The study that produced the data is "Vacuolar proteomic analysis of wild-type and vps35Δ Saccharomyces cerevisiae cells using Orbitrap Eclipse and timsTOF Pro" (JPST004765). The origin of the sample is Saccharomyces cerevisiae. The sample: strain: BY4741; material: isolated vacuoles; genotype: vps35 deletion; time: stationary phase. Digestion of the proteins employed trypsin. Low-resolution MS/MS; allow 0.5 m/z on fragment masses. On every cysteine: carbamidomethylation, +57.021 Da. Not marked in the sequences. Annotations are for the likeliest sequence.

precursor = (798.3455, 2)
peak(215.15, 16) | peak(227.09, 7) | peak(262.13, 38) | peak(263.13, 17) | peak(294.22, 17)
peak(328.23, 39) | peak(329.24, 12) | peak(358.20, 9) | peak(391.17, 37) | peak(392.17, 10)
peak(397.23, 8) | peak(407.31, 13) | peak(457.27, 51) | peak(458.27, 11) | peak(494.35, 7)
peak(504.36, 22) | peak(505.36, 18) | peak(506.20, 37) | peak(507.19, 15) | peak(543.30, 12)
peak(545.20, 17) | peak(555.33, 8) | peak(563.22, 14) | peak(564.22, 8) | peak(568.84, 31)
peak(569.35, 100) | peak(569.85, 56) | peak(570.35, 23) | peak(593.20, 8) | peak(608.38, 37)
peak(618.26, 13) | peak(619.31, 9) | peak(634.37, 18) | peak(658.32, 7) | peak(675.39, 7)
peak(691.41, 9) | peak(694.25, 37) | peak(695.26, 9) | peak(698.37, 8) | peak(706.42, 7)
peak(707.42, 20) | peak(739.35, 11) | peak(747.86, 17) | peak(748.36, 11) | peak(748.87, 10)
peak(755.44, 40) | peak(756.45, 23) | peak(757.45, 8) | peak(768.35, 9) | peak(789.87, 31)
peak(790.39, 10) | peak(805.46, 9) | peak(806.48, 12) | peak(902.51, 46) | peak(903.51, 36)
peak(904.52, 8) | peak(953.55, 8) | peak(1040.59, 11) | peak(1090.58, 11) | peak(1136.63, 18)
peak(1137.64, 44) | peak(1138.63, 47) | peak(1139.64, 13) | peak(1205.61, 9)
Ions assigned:
  262.13 b(2)
  294.22 y(2)
  391.17 b(3)
  392.17 b(3) M+1
  407.31 y(3)
  494.35 y(4)
  506.20 b(4)
  507.19 b(4) M+1
  545.20 b(5)-H2O
  563.22 b(5)
  608.38 y(5)
  694.25 b(6)
  695.26 b(6) M+1
  747.86 y(12)^2
  755.44 y(6)
  756.45 y(6) M+1
  902.51 y(7)
  1090.58 y(9)
  1205.61 y(10)
Candidates, best first:
* TCEDGMFFNSLFK - 0.99
Modifications: only the fixed ones | Formula: C71H102N16O22S2 | Calculated monoisotopic mass: 1594.6796 Da | Precursor error: -2.0 ppm | Cleavages seen: 11 of 12 | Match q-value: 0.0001 | Species: Saccharomyces cerevisiae | Neutral mass: 1594.676 Da | Residues the ladder does not order: F12-K13